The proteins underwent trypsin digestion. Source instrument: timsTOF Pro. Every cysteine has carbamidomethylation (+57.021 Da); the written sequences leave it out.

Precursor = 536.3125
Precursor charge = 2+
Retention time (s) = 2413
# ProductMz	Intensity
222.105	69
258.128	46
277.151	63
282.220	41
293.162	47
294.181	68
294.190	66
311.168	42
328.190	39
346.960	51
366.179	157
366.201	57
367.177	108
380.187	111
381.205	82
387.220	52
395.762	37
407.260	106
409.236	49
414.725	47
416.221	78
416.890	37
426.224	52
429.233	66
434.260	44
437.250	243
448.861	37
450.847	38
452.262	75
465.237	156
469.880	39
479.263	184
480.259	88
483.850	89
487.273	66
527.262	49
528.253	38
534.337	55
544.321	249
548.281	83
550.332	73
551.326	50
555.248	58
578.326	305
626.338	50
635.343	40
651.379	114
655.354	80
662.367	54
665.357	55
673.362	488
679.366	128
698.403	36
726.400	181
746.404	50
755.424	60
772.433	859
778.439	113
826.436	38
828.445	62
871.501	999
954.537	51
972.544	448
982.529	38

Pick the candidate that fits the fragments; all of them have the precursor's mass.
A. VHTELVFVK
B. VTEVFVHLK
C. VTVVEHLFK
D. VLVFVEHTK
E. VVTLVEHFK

VTVVEHLFK, candidate C. How many b and y ions match? 3 for A, 3 for B, 9 for C, 1 for D and 5 for E.

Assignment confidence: very strong
Peak identities: 277.151 -> y2-NH3 | 294.181 -> y2 | 407.260 -> y3 | 429.233 -> internal TVVE | 527.262 -> internal EHLF | 544.321 -> y4 | 655.354 -> y5-H2O | 665.357 -> b6 | 673.362 -> y5 | 772.433 -> y6 | 778.439 -> b7 | 871.501 -> y7 | 954.537 -> y8-H2O | 972.544 -> y8